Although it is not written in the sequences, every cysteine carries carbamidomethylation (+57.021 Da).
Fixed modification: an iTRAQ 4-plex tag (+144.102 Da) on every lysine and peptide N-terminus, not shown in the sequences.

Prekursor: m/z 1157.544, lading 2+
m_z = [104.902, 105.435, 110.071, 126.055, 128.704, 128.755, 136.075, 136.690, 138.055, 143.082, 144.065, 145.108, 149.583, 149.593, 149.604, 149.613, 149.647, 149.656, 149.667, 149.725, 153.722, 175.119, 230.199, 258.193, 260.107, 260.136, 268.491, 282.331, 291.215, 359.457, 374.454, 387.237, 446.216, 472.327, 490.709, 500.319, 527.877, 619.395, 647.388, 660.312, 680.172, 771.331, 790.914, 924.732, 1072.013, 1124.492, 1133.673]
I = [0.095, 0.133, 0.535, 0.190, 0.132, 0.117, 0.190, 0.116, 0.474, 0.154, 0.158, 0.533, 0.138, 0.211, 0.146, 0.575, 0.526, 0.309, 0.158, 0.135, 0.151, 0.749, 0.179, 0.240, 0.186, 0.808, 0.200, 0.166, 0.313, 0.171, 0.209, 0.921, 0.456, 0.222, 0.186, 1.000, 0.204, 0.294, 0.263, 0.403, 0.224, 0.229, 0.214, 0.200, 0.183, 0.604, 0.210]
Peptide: IELFHYQDGAFHMQYDR (strong, 90%)
Modifications: only the fixed ones | Formula: C103[13C]3H148N27[15N]O29S | Calculated monoisotopic mass: 2313.0759 Da | Matched intensity: 40% | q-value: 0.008 | Taxon: Mus musculus | Precursor neutral mass: 2313.073 Da | Stretches of unproven order: H5-D8, G9-D16
Ion assignments:
| m/z | ion |
|---|---|
| 110.07 | imm(H) |
| 136.08 | imm(Y) |
| 145.11 | whole tag |
| 175.12 | y1 |
| 230.20 | a1 |
| 258.19 | b1 |
| 387.24 | b2 |
| 472.33 | a3 |
| 500.32 | b3 |
| 619.40 | a4 |
| 647.39 | b4 |
| 1124.49 | y9 |

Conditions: Taxon: Mus musculus. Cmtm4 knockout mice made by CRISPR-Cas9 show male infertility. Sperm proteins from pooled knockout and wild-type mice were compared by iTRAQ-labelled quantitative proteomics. Conditions of this sample: material: sperm; itraq mix: Cmtm4 knockout and wild type. For digestion, trypsin was used. The peptides were measured on Q Exactive.